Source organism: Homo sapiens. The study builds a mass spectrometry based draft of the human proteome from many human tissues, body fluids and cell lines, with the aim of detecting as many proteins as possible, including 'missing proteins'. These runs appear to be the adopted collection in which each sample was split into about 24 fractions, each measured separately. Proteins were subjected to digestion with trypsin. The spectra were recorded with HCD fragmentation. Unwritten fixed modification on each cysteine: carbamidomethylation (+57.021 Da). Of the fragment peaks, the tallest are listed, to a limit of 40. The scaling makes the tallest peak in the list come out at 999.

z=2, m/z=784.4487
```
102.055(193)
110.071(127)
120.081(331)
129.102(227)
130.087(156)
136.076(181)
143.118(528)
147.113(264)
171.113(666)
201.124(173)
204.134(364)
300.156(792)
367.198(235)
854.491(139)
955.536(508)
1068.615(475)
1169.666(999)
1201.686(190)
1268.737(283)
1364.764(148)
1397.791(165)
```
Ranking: {"GLEVTITARFLYGK": 0.99}
Mods: none
Molecular formula: C73H118N18O20
Precursor mass error: +3.7 ppm
Bond coverage: 9 of 13
Species: Homo sapiens
Measured neutral mass: 1566.883 Da
Stretches of unproven order: G1-L2, A8-L11
Peak identities:
1169.67,y10
300.16,b3
171.11,b2
143.12,a2
955.54,y8
1068.62,y9
204.13,y2
120.08,Imm-F
1268.74,y11
147.11,y1
367.20,y3
129.10,y1-H2O
102.06,Imm-E
1201.69,b11
136.08,Imm-Y
201.12,internal VT
1397.79,y12
130.09,y1-NH3
1364.76,b12
854.49,y7